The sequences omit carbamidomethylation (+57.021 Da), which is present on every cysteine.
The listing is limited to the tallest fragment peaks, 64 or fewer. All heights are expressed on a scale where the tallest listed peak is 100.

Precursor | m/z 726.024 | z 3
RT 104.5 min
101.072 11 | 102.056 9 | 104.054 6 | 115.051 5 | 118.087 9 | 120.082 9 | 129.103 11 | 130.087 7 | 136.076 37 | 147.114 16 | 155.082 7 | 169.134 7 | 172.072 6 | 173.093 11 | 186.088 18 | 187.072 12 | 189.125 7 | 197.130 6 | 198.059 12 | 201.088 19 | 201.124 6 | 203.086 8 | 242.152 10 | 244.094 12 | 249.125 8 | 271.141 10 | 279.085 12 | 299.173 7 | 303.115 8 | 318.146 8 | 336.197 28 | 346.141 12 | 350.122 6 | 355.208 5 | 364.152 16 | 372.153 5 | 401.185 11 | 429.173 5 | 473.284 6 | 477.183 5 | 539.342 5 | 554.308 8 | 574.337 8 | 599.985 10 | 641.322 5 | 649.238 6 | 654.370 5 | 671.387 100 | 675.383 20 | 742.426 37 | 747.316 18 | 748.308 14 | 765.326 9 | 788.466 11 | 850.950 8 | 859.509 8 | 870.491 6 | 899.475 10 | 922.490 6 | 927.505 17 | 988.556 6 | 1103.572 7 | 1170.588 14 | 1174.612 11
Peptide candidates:
1. EAYMGNVLQGGEGQAPTRQAV - 0.99
Calculated mass: 2175.0379 Da | Intensity explained: 67% | Protein: Acetyl-CoA acetyltransferase, mitochondrial (ACAT1, P24752) | Neutral mass: 2175.050 Da | Residues whose order the peaks leave open: E1-A2, M4-V7, L8-Q9, G10-E12, R18-Q19
Peaks accounted for: 101.072 -> Imm-Q | 102.056 -> a1 | 104.054 -> Imm-M | 115.051 -> int GG | 118.087 -> y1 | 136.076 -> Imm-Y | 172.072 -> int GN | 173.093 -> a2 | 186.088 -> int QG | 187.072 -> int GE | 189.125 -> y2 | 201.088 -> b2 | 242.152 -> int LQ | 244.094 -> int GGE | 271.141 -> int GNV | 299.173 -> y3-H2O | 303.115 -> int MGN | 336.197 -> y6++ | 346.141 -> b3-H2O | 364.152 -> b3 | 372.153 -> int QGGE | 473.284 -> y4 | 477.183 -> b4-H2O | 554.308 -> int PTRQA | 574.337 -> y5 | 641.322 -> y13-NH3++ | 649.238 -> b6-NH3 | 671.387 -> y6 | 742.426 -> y7 | 747.316 -> b7-H2O | 748.308 -> b7-NH3 | 765.326 -> b7 | 870.491 -> y8 | 927.505 -> y9 | 1170.588 -> y12

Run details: Sample: Homo sapiens. Conditions of this sample: method: Q Exactive, LC-MS/MS. Fragmented using HCD.